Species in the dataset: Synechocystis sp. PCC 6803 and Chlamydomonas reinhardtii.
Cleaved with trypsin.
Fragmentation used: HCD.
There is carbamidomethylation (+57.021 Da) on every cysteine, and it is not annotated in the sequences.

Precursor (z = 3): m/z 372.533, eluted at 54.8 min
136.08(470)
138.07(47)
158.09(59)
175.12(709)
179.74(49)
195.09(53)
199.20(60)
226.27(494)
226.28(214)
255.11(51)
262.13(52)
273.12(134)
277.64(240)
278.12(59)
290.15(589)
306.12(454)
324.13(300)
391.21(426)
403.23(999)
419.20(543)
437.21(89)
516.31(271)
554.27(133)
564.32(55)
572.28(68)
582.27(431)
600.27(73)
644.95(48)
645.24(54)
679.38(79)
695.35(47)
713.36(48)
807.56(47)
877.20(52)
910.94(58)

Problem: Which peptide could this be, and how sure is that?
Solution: EGHIYLLDR [0.99]

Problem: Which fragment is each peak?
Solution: 175.12 is y1; 290.15 is y2; 403.23 is y3; 516.31 is y4; 679.38 is y5; 324.13 is b3; 437.21 is b4; 600.27 is b5; 713.36 is b6; 158.09 is y1-NH3; 273.12 is y2-NH3; 306.12 is b3-H2O; 419.20 is b4-H2O; 582.27 is b5-H2O; 695.35 is b6-H2O; 572.28 is a5; 195.09 is internal GH; 136.08 is imm Y

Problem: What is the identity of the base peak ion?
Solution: m/z 403.23 is identified as y3, representing the last 3 residues (LDR), charge 1+.

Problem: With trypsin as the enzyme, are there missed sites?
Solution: No.

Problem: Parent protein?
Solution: Uncharacterized protein (CHLRE_13g576400v5, A8HT91, Chlamydomonas reinhardtii), residues 134 to 142.

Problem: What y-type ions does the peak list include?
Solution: y1, y2, y3, y4 and y5.